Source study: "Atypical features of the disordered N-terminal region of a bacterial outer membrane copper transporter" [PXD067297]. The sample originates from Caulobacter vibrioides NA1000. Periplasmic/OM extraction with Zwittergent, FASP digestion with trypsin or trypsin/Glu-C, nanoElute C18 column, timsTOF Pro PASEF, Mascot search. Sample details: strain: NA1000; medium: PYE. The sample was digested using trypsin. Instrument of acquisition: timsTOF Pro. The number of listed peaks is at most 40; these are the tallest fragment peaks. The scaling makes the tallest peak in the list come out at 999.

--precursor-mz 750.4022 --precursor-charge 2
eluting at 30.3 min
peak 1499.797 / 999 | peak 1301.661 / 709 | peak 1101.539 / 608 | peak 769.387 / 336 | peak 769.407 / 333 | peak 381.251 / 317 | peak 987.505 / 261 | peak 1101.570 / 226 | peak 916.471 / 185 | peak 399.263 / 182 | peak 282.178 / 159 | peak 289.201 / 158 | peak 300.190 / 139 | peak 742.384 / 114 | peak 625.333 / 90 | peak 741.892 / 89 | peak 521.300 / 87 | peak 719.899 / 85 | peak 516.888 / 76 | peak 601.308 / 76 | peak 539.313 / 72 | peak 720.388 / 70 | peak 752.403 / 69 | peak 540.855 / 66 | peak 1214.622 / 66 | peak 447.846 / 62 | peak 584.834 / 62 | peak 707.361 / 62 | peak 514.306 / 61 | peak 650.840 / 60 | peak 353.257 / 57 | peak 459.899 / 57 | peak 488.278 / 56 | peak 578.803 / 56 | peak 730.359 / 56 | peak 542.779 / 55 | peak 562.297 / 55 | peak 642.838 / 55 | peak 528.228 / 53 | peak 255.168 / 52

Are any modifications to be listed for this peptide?
Modifications to report: none.

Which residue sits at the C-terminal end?
Arginine, R.

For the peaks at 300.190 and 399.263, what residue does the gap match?
With a residue mass of 99.068, valine (V) matches the gap of 99.073.

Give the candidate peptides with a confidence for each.
VVTVNAFGSHAELR (confident)

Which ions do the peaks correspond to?
mz,ion
488.278,y4
625.333,y5 +H
769.387,y7 +GS
916.471,y8 +F
987.505,y9 +A
1101.539,y10 +N
1301.661,y12 +TV
300.190,b3 +VVT
399.263,b4 +V
282.178,b3-H2O
381.251,b4-H2O
741.892,parent-NH3^2+
1499.797,parent

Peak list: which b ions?
b3 and b4.

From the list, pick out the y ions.
y4, y5, y7, y8, y9, y10 and y12.